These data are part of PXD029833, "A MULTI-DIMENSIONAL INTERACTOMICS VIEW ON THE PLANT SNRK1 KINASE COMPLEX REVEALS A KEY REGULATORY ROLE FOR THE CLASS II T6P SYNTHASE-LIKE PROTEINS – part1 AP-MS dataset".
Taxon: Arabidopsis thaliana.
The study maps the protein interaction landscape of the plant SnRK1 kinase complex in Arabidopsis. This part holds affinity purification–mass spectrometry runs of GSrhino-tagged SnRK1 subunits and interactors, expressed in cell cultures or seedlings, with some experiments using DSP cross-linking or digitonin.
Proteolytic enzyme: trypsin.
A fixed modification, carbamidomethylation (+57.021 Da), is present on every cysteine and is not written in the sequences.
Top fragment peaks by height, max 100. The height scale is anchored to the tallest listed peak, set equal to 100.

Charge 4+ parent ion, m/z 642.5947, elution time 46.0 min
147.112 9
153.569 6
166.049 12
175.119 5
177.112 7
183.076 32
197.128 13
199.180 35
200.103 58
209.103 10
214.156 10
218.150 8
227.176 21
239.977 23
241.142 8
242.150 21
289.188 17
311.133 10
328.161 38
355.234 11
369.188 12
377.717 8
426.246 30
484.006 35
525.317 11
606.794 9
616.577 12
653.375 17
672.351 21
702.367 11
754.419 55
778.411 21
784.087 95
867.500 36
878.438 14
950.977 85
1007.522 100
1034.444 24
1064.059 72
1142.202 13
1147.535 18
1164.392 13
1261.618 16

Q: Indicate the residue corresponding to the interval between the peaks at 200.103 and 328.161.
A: Difference 128.058, in line with glutamine (Q) (residue mass 128.059).

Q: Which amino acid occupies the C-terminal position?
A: K (lysine).

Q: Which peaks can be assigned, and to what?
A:
y1: 147.112
y2: 218.150
y3: 289.188
y4: 426.246
y5: 525.317
y6: 653.375
y7: 754.419
y7²⁺: 377.717
y8: 867.500
y16²⁺: 950.977
y17²⁺: 1007.522
y18²⁺: 1064.059
b2: 200.103
b3: 328.161
b20³⁺: 784.087
b2-NH3: 183.076
b3-NH3: 311.133
int(LL-CO): 199.180
int(HA): 209.103
int(QL-CO): 214.156
int(LL): 227.176
int(QL): 242.150
int(QLL): 355.234

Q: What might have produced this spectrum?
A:
1. AQQLLLNDQERDYILTQVHAAK, very strong

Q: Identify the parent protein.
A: Chaperone DnaJ-domain superfamily protein (At5g22080, Q9C580), residues 85 to 106.

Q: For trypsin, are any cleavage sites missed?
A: Cleavage did not occur after R11; the total is 1.

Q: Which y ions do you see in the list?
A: y1, y2, y3, y4, y5, y6, y7, y8, y16, y17 and y18.